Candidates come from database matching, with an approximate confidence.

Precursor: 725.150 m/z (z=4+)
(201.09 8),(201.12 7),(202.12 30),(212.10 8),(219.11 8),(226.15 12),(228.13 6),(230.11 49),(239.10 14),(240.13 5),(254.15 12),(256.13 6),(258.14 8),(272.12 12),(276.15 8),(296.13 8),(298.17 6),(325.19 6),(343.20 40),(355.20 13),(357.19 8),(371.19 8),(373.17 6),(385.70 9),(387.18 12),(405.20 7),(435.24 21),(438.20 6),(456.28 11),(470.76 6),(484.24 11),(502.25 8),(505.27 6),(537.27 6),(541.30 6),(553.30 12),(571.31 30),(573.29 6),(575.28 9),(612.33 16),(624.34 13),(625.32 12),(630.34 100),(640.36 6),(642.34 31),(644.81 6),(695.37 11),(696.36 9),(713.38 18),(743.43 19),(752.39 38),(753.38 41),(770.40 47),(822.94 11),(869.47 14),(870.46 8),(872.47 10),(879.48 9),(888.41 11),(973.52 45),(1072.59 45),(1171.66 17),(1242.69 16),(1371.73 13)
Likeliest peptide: (cam)-TALLDAAGVASLLTTAEAVVTEIPKEEK (prob. 75%)
Neutral mass: 2896.571 Da
Identified fragments: int(AE) at 201.09, int(SL) at 201.12, a2+ at 202.12, b2-H2O+ at 212.10, int(PK) at 226.15, int(AGV) at 228.13, b2+ at 230.11, y2-H2O+ at 258.14, int(AEA) at 272.12, y2+ at 276.15, b3-H2O+ at 325.19, b3+ at 343.20, int(PKE) at 355.20, int(LDAA) at 371.19, int(TAEA) at 373.17, y3-H2O+ at 387.18, y3+ at 405.20, b4+ at 456.28, b5-H2O+ at 553.30, b5+ at 571.31, y5-H2O+ at 612.33, b6-H2O+ at 624.34, y5+ at 630.34, b6+ at 642.34, b7-H2O+ at 695.37, b7+ at 713.38, y6+ at 743.43, b8-H2O+ at 752.39, b8+ at 770.40, y15++ at 822.94, b9+ at 869.47, y7+ at 872.47, y16++ at 879.48, y8+ at 973.52, y9+ at 1072.59, y10+ at 1171.66, y11+ at 1242.69, y12+ at 1371.73

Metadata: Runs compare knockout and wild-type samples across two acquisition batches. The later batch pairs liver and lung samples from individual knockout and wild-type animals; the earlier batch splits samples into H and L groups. Experimental condition: genotype: wild type. Proteolysis: trypsin. Acquired with HCD fragmentation.